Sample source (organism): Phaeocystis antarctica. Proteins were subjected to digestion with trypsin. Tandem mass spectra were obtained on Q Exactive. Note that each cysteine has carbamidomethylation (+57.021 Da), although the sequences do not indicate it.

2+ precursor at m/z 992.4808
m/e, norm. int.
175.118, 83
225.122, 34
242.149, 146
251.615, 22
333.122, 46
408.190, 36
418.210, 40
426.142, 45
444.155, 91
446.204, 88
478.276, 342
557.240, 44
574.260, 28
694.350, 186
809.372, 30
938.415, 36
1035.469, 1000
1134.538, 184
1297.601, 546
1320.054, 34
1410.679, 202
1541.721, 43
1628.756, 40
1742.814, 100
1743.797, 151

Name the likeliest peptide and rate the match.
LQGGSMIYVPEDTDGFVR 0.99

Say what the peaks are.
175.118 is y1+, 225.122 is b2-NH3+, 242.149 is b2+, 333.122 is internal-GGSM, 478.276 is y4+, 557.240 is b6-NH3+, 574.260 is b6+, 694.350 is y6+, 809.372 is y7+, 938.415 is y8+, 1035.469 is y9+, 1134.538 is y10+, 1297.601 is y11+, 1410.679 is y12+, 1541.721 is y13+, 1628.756 is y14+, 1742.814 is y16+